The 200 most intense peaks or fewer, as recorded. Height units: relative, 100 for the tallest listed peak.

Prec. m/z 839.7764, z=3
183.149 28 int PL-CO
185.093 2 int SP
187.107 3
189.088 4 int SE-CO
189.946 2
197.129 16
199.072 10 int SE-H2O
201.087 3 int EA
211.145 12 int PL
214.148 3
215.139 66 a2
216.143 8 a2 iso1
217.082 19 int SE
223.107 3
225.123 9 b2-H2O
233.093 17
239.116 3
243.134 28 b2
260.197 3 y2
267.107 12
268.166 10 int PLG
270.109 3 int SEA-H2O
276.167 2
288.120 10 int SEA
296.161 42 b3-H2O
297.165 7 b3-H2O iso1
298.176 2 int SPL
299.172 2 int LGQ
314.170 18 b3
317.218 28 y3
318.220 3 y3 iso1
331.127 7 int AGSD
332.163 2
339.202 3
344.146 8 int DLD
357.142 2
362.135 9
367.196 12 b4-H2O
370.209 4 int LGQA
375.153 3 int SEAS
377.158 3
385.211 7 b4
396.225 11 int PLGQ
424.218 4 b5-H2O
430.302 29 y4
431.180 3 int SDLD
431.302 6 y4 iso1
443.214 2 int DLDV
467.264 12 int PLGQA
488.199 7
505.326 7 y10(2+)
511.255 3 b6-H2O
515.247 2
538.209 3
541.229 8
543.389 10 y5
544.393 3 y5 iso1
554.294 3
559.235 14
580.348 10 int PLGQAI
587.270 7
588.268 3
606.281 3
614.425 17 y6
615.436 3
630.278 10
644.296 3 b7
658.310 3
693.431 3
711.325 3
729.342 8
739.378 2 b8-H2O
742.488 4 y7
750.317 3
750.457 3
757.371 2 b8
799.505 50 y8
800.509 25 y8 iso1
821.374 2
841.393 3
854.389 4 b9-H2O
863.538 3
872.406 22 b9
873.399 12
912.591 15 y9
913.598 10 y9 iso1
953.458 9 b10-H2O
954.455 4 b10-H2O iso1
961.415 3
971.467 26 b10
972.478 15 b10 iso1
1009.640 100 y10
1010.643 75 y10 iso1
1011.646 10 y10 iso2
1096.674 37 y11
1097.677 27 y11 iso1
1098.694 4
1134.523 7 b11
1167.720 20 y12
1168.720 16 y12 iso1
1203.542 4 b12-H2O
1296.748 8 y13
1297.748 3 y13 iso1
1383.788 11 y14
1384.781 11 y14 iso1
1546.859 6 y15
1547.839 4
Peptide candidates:
- EIAAGSDLDVYSEASPLGQAILGLK (very high)
Calculated monoisotopic mass: 2516.3010 Da; Mass error: +2.5 ppm; Bond coverage: 20 of 24; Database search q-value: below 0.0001; Protein match: Transcription elongation factor GreA (greA, A0A4Y4B593); Position in protein: 111-135; Observed mass: 2516.307 Da

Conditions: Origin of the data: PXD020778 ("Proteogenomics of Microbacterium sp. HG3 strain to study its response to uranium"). Species: Microbacterium sp. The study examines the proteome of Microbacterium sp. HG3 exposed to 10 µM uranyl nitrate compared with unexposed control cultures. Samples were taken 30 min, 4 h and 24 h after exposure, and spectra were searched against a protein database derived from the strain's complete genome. Sample details: strain: HG3. Enzyme: trypsin. Acquisition instrument: Q Exactive HF.